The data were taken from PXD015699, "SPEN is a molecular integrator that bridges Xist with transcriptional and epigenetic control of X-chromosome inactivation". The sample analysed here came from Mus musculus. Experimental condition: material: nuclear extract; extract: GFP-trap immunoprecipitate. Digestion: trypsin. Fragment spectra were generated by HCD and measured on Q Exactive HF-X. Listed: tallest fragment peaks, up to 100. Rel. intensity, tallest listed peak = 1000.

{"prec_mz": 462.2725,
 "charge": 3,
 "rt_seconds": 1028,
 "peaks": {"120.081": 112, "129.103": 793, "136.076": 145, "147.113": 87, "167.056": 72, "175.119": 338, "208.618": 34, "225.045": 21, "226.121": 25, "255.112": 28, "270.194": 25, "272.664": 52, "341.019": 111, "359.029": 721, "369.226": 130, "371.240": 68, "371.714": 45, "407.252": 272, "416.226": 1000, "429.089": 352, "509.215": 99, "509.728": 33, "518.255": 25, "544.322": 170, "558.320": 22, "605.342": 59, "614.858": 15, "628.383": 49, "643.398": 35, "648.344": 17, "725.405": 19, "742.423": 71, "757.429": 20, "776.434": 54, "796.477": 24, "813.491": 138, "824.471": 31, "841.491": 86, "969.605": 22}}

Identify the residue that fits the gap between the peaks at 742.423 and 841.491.
With a residue mass of 99.068, valine (V) matches the gap of 99.068.

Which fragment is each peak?
y4+ at 416.226 | y1+ at 175.119 | y5+ at 544.322 | a7+ at 813.491 | b7+ at 841.491 | b6+ at 742.423 | b3+ at 371.240 | y5++ at 272.664 | b5+ at 628.383 | b6++ at 371.714 | y6+ at 643.398 | y4++ at 208.618 | b7-NH3+ at 824.471 | b2+ at 270.194 | y10++ at 558.320 | y7+ at 757.429 | b6-NH3+ at 725.405 | y11++ at 614.858

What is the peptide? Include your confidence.
RLTKENVKPSGR
How sure: confident

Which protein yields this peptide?
THO complex subunit 2 (Thoc2, B1AZI6), residues 555 to 566; number of other genes with the same peptide: 1.

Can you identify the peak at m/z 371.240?
That's b3+ at m/z 371.240, in other words the first 3 residues (RLT), charge 1+.

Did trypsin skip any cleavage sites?
2 in total, after R1 and K4.